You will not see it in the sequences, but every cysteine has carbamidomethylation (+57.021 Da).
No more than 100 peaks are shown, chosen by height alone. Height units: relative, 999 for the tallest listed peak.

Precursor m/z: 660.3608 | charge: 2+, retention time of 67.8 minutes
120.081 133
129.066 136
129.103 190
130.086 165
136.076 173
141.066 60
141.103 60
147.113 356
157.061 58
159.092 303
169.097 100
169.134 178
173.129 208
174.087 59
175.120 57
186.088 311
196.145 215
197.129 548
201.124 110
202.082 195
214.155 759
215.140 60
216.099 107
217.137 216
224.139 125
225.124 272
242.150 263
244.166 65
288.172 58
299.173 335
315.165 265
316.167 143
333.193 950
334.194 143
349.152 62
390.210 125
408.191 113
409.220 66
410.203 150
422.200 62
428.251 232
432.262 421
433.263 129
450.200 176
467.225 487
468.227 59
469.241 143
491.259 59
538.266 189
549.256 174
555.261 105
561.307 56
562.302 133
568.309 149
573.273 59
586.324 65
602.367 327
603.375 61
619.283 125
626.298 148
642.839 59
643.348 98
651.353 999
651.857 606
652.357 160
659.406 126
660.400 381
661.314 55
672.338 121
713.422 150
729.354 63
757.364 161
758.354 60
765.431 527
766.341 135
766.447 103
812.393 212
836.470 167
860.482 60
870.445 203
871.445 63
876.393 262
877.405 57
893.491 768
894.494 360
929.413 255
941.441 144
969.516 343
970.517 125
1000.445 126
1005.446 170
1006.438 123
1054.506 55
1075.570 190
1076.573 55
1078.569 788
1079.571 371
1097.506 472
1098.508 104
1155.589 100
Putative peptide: QLGQGAYGIVWK
Estimated probability: 99%
Other candidates: none
Mods: none | Calculated monoisotopic mass: 1318.7034 Da | Precursor mass error: +2.8 ppm | Intensity explained: 59% | Protein: Mitogen-activated protein kinase 15 (MAPK15, Q8TD08) | Residues: 18-29 | Taxon: Homo sapiens | Measured neutral mass: 1318.707 Da | Order not fixed by the main ion series: Q1-L2, G8-I9
Peak labels: [(147.113, "y1"), (333.193, "y2"), (432.262, "y3"), (602.367, "y5"), (765.431, "y6"), (836.470, "y7"), (893.491, "y8"), (1078.569, "y10"), (242.150, "b2"), (299.173, "b3"), (129.103, "y1-H2O"), (130.086, "y1-NH3"), (224.139, "b2-H2O"), (225.124, "b2-NH3"), (409.220, "b4-H2O"), (410.203, "b4-NH3"), (467.225, "b5-NH3"), (538.266, "b6-NH3"), (757.364, "b8-H2O"), (758.354, "b8-NH3"), (870.445, "b9-H2O"), (969.516, "b10-H2O"), (1155.589, "b11-H2O"), (214.155, "a2"), (651.353, "precursor-H2O^2"), (129.066, "internal GA"), (186.088, "internal GQ"), (349.152, "internal GAYG"), (136.076, "immonium Y"), (159.092, "immonium W"), (334.194, "y2 13C"), (433.263, "y3 13C"), (468.227, "b5-NH3 13C"), (603.375, "y5 13C"), (651.857, "precursor-H2O^2 13C"), (652.357, "precursor-H2O^2 13C2"), (871.445, "b9-H2O 13C"), (894.494, "y8 13C"), (970.517, "b10-H2O 13C"), (1079.571, "y10 13C")]

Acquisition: Biological source: Homo sapiens. Digestion was done with trypsin. Fragmented by HCD.